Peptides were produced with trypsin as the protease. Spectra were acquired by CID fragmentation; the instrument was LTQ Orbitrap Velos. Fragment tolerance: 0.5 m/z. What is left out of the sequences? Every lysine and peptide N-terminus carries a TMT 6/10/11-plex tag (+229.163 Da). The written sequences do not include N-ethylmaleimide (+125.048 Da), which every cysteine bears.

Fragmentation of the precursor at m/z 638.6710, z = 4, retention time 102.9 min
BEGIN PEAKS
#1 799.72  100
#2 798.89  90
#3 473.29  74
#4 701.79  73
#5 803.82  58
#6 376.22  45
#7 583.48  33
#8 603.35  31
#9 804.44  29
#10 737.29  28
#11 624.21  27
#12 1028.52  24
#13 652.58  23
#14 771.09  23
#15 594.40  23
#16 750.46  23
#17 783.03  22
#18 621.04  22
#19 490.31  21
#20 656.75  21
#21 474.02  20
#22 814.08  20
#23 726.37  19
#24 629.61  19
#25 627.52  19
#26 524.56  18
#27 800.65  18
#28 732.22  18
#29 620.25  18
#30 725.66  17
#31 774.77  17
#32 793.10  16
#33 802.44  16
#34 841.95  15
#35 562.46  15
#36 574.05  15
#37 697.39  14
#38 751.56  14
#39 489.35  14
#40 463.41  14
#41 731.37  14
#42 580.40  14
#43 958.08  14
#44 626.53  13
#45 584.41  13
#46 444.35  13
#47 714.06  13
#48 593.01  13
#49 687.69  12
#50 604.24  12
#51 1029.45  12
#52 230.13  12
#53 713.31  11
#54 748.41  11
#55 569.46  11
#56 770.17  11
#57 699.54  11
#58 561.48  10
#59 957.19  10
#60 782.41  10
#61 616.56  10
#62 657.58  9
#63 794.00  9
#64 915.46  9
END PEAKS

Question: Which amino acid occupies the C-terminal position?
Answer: That is lysine (K).

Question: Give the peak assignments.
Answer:
  376.22 y1
  463.41 b6^2+
  473.29 y4^2+
  569.46 b3
  701.79 y8^2+
  803.82 b12^2+
  814.08 y10^2+

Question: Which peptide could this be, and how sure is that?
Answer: ILISLRPQELVDVIKK
Certainty: 0.99
Other candidates: nothing close

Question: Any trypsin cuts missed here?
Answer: The peptide has 1, after K15.

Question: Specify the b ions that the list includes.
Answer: b3, b6 and b12.

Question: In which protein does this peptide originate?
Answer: Inositol 1,4,5-trisphosphate-gated calcium channel ITPR3 (Itpr3, P70227), residues 2015 to 2030.

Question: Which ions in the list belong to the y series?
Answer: y1, y4, y8 and y10.